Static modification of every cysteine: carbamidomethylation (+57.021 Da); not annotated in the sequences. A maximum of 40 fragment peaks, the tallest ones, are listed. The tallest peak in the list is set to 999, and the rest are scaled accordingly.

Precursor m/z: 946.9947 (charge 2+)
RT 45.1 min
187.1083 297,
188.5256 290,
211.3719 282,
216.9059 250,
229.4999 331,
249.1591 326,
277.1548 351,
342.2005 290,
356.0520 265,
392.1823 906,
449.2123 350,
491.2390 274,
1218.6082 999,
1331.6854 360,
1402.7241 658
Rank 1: LYDVAITEDELEELLK
Assignment confidence: fairly confident
Competing matches: nothing close
Formula: C85H137N17O31
Intensity explained: 58%
Cleavages seen: 5 of 15
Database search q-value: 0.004
Precursor neutral mass: 1891.975 Da
Cleavage: one end was not made by the enzyme
Fragment assignments: a2 at 249.1591; b2 at 277.1548; b3 at 392.1823; y10 at 1218.6082; y11 at 1331.6854; y12 at 1402.7241

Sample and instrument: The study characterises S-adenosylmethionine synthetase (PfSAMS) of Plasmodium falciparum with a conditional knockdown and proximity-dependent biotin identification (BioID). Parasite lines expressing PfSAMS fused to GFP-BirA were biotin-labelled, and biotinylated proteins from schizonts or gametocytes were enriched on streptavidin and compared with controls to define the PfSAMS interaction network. The digesting enzyme was trypsin. The data were collected using HCD fragmentation.